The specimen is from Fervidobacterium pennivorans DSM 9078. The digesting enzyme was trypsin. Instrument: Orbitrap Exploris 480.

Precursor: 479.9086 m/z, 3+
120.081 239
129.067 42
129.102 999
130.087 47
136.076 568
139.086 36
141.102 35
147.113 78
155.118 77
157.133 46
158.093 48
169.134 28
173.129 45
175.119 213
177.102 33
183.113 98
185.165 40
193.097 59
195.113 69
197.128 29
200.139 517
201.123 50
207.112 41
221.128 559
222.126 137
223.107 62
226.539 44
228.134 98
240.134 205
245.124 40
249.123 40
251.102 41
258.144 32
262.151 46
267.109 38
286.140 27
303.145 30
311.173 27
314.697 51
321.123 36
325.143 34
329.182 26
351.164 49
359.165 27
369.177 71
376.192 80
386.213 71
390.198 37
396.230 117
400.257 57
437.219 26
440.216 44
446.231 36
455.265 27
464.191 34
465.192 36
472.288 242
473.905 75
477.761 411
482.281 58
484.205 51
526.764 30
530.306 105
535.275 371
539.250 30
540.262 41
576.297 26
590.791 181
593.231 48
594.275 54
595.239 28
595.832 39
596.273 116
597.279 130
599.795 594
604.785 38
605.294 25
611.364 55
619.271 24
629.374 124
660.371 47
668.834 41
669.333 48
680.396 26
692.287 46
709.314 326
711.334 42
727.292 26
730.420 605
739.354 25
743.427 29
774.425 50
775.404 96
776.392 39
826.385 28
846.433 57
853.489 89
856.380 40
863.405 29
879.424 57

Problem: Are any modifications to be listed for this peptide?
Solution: Yes: cyclisation to pyroglutamate on the N-terminus.

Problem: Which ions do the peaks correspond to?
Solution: y(1) (175.119) | y(2) (262.151) | y(4) (472.288) | y(5)(2+) (314.697) | y(6)(2+) (396.230) | y(7)(2+) (477.761) | y(8)(2+) (535.275) | y(9)(2+) (599.795) | b(2) (240.134) | b(3) (369.177) | b(4) (484.205) | y(1)-NH3 (158.093) | y(2)-NH3 (245.124) | y(4)-NH3 (455.265) | y(4)-NH3(2+) (228.134) | y(5)-NH3 (611.364) | y(6)-NH3 (774.425) | y(8)-NH3(2+) (526.764) | y(9)-H2O(2+) (590.791) | b(2)-H2O (222.126) | b(2)-NH3 (223.107) | b(3)-H2O (351.164) | precursor-H2O(3+) (473.905) | internal YRPL (530.306) | imm. Y (136.076)

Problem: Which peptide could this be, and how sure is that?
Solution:
1) [-17.0265]-QKEDYYRPLSR (0.99)